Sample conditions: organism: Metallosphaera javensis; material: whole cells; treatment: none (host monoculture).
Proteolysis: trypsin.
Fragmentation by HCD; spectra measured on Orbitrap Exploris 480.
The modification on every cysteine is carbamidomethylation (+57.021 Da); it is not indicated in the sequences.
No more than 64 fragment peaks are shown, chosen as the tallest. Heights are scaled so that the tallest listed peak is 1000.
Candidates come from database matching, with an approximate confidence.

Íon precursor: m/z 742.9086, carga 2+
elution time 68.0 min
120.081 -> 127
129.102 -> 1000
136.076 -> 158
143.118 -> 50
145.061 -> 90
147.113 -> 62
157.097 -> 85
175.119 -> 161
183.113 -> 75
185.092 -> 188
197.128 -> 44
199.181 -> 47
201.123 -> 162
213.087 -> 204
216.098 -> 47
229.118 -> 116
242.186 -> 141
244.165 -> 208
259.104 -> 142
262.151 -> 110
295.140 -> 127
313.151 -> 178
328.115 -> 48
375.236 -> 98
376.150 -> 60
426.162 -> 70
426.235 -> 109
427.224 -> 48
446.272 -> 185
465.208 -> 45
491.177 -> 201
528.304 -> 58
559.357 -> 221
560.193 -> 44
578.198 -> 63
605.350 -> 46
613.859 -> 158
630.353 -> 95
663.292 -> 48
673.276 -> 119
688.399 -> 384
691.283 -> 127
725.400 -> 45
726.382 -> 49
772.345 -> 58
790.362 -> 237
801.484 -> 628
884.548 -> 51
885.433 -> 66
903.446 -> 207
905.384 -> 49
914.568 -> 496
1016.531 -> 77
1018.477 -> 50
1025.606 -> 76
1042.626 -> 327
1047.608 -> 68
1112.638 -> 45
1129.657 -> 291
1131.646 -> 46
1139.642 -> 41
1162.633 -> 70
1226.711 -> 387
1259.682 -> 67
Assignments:
ion	m/z
y1	175.119
y2	262.151
y3	375.236
y4	446.272
y5	559.357
y6	688.399
y7	801.484
y8	914.568
y9	1042.626
y10	1129.657
y11	1226.711
y11^2	613.859
b2	145.061
b3	259.104
y9-NH3	1025.606
y10-NH3	1112.638
y11-NH3^2	605.350
b5-NH3	426.162
internal PS-CO	157.097
internal LS-H2O	183.113
internal PS	185.092
internal LS	201.123
internal SQ	216.098
internal PSQ-H2O	295.140
internal PSQ	313.151
internal PSQL	426.235
Candidates, best first:
- SGNPSQLLELALSR (prob. 0.99)
Mods: none
Intensity explained: 53%